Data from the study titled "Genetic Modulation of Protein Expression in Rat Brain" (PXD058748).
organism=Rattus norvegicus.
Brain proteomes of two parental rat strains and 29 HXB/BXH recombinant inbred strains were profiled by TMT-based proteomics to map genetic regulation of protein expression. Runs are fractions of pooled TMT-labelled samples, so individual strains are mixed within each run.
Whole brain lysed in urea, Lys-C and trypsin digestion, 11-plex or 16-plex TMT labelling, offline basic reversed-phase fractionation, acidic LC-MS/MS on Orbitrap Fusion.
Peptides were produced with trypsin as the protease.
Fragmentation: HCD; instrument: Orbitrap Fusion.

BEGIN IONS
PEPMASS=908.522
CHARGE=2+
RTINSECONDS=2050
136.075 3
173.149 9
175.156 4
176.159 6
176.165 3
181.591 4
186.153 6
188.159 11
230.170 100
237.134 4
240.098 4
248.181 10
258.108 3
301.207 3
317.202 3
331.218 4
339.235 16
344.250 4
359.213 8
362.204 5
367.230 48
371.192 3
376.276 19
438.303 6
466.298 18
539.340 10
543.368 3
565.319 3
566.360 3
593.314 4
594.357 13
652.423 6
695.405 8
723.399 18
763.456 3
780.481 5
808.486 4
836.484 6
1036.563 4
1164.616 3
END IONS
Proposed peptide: [+229.1629]-HVQELAEQLYK[+229.1629], probability 99%
PTMs: a TMT 6/10/11-plex tag on the N-terminus and a TMT 6/10/11-plex tag on K11 | Elemental formula: C77[13C]8H136N18[15N]2O23 | Calculated mass: 1815.0296 Da | Explained intensity: 77% | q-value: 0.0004 | Taxon: Rattus norvegicus | Stretches of unproven order: A6-E7
Ion assignments: 376.276 is y1, 539.340 is y2, 652.423 is y3, 780.481 is y4, 367.230 is b1, 466.298 is b2, 594.357 is b3, 723.399 is b4, 836.484 is b5, 1036.563 is b7, 1164.616 is b8, 763.456 is y4-17, 339.235 is a1, 438.303 is a2, 566.360 is a3, 695.405 is a4, 808.486 is a5, 240.098 is int QE-18, 258.108 is int QE, 371.192 is int QEL, 136.075 is imm. Y, 230.170 is tag ion